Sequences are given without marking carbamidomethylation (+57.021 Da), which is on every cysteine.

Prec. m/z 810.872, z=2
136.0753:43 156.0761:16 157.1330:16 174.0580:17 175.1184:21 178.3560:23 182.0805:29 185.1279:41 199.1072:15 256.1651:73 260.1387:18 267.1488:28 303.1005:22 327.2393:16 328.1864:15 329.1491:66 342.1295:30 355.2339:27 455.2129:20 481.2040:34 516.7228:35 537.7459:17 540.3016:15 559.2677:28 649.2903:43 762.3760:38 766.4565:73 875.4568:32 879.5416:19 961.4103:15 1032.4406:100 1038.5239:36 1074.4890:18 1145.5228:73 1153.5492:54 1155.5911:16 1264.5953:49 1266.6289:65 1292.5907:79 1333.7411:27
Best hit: APTNDRFDDLFFY, probability 0.75
Annotation: imm Y = 136.0753, y1 = 182.0805, y2 = 329.1491, b5-H2O = 481.2040, b9²⁺ = 516.7228, b9 = 1032.4406, b10 = 1145.5228, a11 = 1264.5953, b11 = 1292.5907

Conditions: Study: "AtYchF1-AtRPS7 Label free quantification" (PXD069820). The sample material stems from Arabidopsis thaliana. Sample details: material: whole seedlings; time: 11 days old. The proteins underwent trypsin digestion. Fragmentation: HCD; instrument: Orbitrap Fusion Lumos.